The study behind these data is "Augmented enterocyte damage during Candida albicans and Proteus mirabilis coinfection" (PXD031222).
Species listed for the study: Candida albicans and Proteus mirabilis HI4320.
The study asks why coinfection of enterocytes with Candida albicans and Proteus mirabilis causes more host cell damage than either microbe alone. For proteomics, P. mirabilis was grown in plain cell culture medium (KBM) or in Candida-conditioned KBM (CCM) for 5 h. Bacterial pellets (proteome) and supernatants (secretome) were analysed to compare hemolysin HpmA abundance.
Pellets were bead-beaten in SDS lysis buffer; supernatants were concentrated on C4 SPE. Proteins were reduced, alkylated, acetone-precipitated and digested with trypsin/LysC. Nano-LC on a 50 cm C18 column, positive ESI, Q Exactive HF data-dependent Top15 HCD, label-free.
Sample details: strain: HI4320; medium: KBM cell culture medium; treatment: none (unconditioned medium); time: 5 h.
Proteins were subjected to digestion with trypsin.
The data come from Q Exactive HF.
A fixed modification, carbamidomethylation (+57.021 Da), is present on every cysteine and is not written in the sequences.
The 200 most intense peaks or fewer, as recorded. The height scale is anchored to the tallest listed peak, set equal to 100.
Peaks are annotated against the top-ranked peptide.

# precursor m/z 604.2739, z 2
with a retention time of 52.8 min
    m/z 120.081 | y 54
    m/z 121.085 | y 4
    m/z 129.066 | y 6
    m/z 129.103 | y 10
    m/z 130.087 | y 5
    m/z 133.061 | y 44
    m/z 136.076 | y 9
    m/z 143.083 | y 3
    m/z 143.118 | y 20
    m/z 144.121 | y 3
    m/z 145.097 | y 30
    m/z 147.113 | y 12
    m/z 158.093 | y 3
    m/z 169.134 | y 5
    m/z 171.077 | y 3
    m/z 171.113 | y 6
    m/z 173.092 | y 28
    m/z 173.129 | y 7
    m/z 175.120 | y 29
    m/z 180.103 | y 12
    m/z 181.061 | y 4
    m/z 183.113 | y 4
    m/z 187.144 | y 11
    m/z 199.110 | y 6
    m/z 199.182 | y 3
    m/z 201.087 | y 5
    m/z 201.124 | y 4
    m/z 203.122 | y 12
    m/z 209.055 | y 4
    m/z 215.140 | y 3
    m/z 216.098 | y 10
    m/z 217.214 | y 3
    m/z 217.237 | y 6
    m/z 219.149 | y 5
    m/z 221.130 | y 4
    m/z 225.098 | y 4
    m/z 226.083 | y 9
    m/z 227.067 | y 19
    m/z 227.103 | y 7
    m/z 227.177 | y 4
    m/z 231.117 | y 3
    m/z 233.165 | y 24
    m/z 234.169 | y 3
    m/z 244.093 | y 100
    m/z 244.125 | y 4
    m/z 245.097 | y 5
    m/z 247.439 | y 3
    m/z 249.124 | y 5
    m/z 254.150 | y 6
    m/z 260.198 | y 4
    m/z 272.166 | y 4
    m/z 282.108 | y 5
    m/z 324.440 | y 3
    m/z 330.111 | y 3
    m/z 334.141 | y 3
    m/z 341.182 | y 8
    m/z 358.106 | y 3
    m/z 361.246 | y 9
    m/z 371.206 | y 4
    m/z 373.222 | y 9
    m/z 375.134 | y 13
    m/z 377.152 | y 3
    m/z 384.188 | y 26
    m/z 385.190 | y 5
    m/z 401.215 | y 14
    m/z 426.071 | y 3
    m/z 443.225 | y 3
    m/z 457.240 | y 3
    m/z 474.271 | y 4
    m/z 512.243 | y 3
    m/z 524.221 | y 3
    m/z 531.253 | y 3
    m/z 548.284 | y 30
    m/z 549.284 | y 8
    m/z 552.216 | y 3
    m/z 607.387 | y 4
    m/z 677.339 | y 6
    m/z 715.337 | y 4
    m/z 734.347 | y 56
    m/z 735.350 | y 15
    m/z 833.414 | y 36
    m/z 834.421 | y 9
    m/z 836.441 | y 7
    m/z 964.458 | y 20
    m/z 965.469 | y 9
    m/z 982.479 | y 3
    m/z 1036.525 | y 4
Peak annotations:
* 175.120 = y1
* 401.215 = y3
* 548.284 = y4
* 734.347 = y6
* 833.414 = y7
* 964.458 = y8
* 244.093 = b2
* 375.134 = b3
* 158.093 = y1-NH3
* 384.188 = y3-NH3
* 531.253 = y4-NH3
* 226.083 = b2-H2O
* 227.067 = b2-NH3
* 358.106 = b3-NH3
* 216.098 = a2
* 199.110 = internal PE-CO
* 203.122 = internal MV-CO
* 227.103 = internal PE
* 231.117 = internal MV
* 334.141 = internal GEF
* 120.081 = F immonium
* 121.085 = F immonium iso1
* 245.097 = b2 iso1
* 385.190 = y3-NH3 iso1
* 549.284 = y4 iso1
* 735.350 = y6 iso1
* 834.421 = y7 iso1
* 965.469 = y8 iso1
Putative peptide: DQMVGEFPER, probability 0.99
Share of listed intensity explained: 55%
Cleavages seen: 6 of 9
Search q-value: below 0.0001
Species: Proteus mirabilis
Stretches of unproven order: D1-Q2, G5-E6, P8-E9